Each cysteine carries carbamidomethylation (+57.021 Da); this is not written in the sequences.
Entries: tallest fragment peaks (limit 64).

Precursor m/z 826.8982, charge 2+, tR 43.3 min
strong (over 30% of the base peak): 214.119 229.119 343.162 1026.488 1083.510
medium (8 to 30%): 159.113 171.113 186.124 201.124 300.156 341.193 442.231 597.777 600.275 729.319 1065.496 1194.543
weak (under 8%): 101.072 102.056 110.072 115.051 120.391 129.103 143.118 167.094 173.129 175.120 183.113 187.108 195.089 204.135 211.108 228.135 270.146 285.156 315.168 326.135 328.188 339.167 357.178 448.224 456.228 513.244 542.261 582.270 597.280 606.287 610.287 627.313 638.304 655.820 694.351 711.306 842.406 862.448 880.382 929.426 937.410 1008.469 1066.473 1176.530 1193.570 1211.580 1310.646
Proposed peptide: [Carbamyl]-AVEVQGPSLESGDHGK (probable, 85%)
Modified residues: carbamylation on the N-terminus | Formula: C68H109N21O27 | Theoretical neutral mass: 1651.7802 Da | Mass error: +1.0 ppm | Matched intensity: 86% | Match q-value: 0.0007 | Source protein: Neuroblast differentiation-associated protein AHNAK (AHNAK, Q09666) | Residues: 288-303 | Order not fixed by the main ion series: G12-D13, G15-K16
Peak labels: 204.135 -> y2 | 341.193 -> y3 | 513.244 -> y5 | 600.275 -> y6 | 729.319 -> y7 | 842.406 -> y8 | 929.426 -> y9 | 1026.488 -> y10 | 1083.510 -> y11 | 542.261 -> y11^2 | 1211.580 -> y12 | 606.287 -> y12^2 | 1310.646 -> y13 | 655.820 -> y13^2 | 115.051 -> b1 | 214.119 -> b2 | 343.162 -> b3 | 442.231 -> b4 | 627.313 -> b6 | 129.103 -> y1-H2O | 187.108 -> y2-NH3 | 582.270 -> y6-H2O | 711.306 -> y7-H2O | 1008.469 -> y10-H2O | 1065.496 -> y11-H2O | 1066.473 -> y11-NH3 | 1193.570 -> y12-H2O | 1194.543 -> y12-NH3 | 597.280 -> y12-H2O^2 | 597.777 -> y12-NH3^2 | 610.287 -> b6-NH3 | 186.124 -> a2 | 315.168 -> a3 | 167.094 -> internal HG-CO | 173.129 -> internal SL-CO | 183.113 -> internal SL-H2O | 195.089 -> internal HG | 201.124 -> internal SL | 211.108 -> internal VE-H2O | 228.135 -> internal VQ | 229.119 -> internal VE | 285.156 -> internal VQG | 328.188 -> internal VEV | 339.167 -> internal EVQ-H2O | 357.178 -> internal EVQ | 101.072 -> Imm-Q | 102.056 -> Imm-E | 110.072 -> Imm-H

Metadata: Organism(s): Homo sapiens. Sample details: material: brain tumor tissue; clinical group: meningioma. Digested with trypsin. Spectra were recorded on Q Exactive using HCD fragmentation.